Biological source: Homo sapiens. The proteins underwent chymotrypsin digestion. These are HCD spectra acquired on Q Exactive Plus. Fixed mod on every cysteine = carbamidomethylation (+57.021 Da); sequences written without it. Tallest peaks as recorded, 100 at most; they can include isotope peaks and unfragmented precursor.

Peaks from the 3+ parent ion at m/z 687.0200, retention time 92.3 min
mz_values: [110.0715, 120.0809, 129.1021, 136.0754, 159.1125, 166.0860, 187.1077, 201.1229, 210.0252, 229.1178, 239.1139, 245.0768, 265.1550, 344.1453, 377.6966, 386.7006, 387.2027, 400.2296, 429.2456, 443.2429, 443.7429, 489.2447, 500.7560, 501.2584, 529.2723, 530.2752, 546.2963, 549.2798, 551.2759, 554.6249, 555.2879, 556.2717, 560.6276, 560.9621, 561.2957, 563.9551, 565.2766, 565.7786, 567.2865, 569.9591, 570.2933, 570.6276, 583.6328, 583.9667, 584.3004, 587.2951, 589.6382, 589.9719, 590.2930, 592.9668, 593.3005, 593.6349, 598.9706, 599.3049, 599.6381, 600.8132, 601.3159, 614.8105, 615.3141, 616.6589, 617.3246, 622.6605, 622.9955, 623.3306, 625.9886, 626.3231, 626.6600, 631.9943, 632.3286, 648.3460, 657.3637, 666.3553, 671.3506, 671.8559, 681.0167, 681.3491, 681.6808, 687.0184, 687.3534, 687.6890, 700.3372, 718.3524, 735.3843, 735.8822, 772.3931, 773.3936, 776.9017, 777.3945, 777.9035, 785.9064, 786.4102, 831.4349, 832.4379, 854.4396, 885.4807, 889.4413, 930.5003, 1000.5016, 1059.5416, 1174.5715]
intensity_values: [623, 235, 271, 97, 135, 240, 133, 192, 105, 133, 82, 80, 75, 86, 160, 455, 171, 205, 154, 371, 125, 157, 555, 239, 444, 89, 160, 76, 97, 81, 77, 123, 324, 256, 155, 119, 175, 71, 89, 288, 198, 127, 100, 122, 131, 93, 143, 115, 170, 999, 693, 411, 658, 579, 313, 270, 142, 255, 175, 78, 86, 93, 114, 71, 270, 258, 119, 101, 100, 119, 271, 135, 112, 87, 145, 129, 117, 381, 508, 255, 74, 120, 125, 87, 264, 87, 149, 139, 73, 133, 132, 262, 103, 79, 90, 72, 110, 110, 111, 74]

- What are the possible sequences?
  RSGVEKDLDEVLQTHSVF (confidence 99%)

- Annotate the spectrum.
  110.0715 -> imm(H), 120.0809 -> imm(F), 159.1125 -> int SV-CO, 166.0860 -> y1, 187.1077 -> int SV, 201.1229 -> int VE-CO, 229.1178 -> int VE, 239.1139 -> int TH, 245.0768 -> int DE, 265.1550 -> y2, 344.1453 -> int DLD, 377.6966 -> b7-H2O²⁺, 386.7006 -> b7²⁺, 387.2027 -> b7²⁺ isotope, 400.2296 -> b4, 443.2429 -> b8²⁺, 443.7429 -> b8²⁺ isotope, 489.2447 -> y4, 500.7560 -> b9²⁺, 501.2584 -> b9²⁺ isotope, 529.2723 -> b5, 530.2752 -> b5 isotope, 556.2717 -> b10-H2O²⁺, 565.2766 -> b10²⁺, 565.7786 -> b10²⁺ isotope, 590.2930 -> y5, 614.8105 -> b11²⁺, 615.3141 -> b11²⁺ isotope, 657.3637 -> b6, 671.3506 -> b12²⁺, 671.8559 -> b12²⁺ isotope, 681.0167 -> prec-H2O³⁺, 681.3491 -> prec-H2O³⁺ isotope, 681.6808 -> prec-H2O³⁺ 2nd isotope, 687.0184 -> prec³⁺, 687.3534 -> prec³⁺ isotope, 687.6890 -> prec³⁺ 2nd isotope, 700.3372 -> y6-H2O, 718.3524 -> y6, 735.3843 -> b13²⁺, 735.8822 -> b13²⁺ isotope, 772.3931 -> b7, 773.3936 -> b7 isotope, 776.9017 -> b14-H2O²⁺, 785.9064 -> b14²⁺, 786.4102 -> b14²⁺ isotope, 831.4349 -> y7, 832.4379 -> y7 isotope, 854.4396 -> b15²⁺, 885.4807 -> b8, 889.4413 -> b16-NH3²⁺, 930.5003 -> y8, 1000.5016 -> b9, 1059.5416 -> y9, 1174.5715 -> y10